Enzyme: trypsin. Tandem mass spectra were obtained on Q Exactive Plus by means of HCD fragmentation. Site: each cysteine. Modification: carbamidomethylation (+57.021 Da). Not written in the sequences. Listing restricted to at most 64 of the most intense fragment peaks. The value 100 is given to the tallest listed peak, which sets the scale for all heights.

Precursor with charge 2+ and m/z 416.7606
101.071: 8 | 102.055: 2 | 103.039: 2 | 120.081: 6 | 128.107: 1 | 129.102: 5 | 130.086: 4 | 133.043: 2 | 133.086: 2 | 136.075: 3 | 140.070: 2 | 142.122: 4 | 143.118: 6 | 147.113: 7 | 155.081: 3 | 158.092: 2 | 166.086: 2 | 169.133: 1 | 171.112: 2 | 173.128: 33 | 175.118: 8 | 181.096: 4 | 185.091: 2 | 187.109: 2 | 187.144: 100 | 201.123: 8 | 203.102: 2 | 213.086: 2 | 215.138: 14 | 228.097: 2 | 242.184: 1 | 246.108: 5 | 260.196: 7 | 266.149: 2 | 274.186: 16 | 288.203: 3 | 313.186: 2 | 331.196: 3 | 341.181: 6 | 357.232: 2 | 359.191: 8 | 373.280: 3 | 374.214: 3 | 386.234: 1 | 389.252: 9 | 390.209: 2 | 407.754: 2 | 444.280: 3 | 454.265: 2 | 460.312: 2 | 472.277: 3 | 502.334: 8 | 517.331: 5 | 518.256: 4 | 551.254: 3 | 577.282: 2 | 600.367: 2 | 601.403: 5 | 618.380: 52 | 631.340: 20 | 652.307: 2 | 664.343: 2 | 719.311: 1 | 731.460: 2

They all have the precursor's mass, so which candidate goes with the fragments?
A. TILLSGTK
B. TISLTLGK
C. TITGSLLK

C
For the b and y ions, the match counts are 4 for A, 4 for B and 8 for C.

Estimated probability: 0.99
Fragment annotation: 147.113 y1 | 260.196 y2 | 373.280 y3 | 460.312 y4 | 517.331 y5 | 618.380 y6 | 731.460 y7 | 215.138 b2 | 129.102 y1-H2O | 130.086 y1-NH3 | 242.184 y2-H2O | 600.367 y6-H2O | 357.232 y7-H2O^2 | 187.144 a2 | 407.754 prec-H2O^2 | 173.128 int(SL-CO) | 201.123 int(SL) | 228.097 int(TGS-H2O) | 246.108 int(TGS) | 359.191 int(ITGS)